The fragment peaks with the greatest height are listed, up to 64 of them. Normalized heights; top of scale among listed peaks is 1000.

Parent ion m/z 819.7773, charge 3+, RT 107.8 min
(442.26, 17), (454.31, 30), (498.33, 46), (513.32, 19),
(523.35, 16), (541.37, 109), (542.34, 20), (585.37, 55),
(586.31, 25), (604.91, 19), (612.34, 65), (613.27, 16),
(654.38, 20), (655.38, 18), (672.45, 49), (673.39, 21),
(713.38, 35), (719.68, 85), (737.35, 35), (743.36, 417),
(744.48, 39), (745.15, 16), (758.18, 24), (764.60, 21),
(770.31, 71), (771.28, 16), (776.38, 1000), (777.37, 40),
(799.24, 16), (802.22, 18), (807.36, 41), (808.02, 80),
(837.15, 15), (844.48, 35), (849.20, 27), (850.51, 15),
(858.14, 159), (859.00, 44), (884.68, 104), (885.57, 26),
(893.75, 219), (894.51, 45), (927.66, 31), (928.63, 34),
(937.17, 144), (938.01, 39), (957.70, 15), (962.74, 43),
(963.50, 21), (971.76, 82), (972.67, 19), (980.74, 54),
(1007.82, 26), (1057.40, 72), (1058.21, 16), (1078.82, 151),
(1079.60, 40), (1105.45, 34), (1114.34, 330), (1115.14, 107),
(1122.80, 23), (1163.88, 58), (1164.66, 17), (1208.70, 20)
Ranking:
#1 NVAQLQSSVDLSGSKVTASSPVAVL (98%)
Modified residues: none; Molecular formula: C105H181N29O38; Calculated monoisotopic mass: 2456.3122 Da; Explained intensity: 43%; Bond coverage: 9 of 24; From protein: IgGFc-binding protein (FCGBP, Q9Y6R7); Residues: 199-223; Species: Homo sapiens; Observed mass: 2456.310 Da; Order not shown by the fragments: N1-V2, A3-V9, D10-V16, P21-V22, V24-L25
Assigned peaks: y5 at 498.33; y6 at 585.37; y7 at 672.45; y8 at 743.36; y9 at 844.48; y23(2+) at 1122.80; b9 at 927.66; b17(2+) at 858.14; b19(2+) at 937.17; b20(2+) at 980.74; b22(2+) at 1078.82; b23(2+) at 1114.34; b18-18(2+) at 884.68; b20-18(2+) at 971.76; b18(2+) or y19-18(2+) at 893.75; y6 13C at 586.31; y7 13C at 673.39; y8 13C at 744.48

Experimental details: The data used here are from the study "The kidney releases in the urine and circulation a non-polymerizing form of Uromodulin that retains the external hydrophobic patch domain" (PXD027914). Origin (species): Homo sapiens. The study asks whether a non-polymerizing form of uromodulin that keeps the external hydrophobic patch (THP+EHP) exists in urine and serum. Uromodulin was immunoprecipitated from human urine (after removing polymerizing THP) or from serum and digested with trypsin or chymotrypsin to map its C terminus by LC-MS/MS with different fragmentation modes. Conditions of this sample: method: Orbitrap Fusion Lumos, chymotrypsin digest, CID. Digestion enzyme: chymotrypsin. The data were collected using CID fragmentation. The fragment scans are low resolution (about ±0.5 m/z).